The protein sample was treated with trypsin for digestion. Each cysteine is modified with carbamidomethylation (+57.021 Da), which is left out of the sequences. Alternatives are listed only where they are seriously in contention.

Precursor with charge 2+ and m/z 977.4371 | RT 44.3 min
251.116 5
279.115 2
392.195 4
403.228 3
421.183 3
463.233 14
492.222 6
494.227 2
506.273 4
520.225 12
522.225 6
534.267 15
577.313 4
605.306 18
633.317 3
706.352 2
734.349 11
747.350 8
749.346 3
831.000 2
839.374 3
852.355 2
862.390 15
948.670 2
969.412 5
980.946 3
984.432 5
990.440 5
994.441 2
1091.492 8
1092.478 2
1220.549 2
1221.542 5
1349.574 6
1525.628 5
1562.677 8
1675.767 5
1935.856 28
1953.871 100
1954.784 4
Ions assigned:
520.225,y4
633.317,y5 +L
747.350,y6 +N
862.390,y7 +D
990.440,y8 +Q
1091.492,y9 +T
1220.549,y10 +E
1349.574,y11 +E
1562.677,y14 +AAA
1675.767,y15 +I
279.115,b2 +MF
392.195,b3 +I
463.233,b4 +A
534.267,b5 +A
605.306,b6 +A
734.349,b7 +E
251.116,a2
506.273,a5
577.313,a6
706.352,a7
1953.871,parent
Likeliest peptide: MFIAAAEETQDNLCQGR
Estimated probability: 0.50
Other contenders: MFIAAAEETQNDLCQGR 0.45
Neutral mass: 1952.860 Da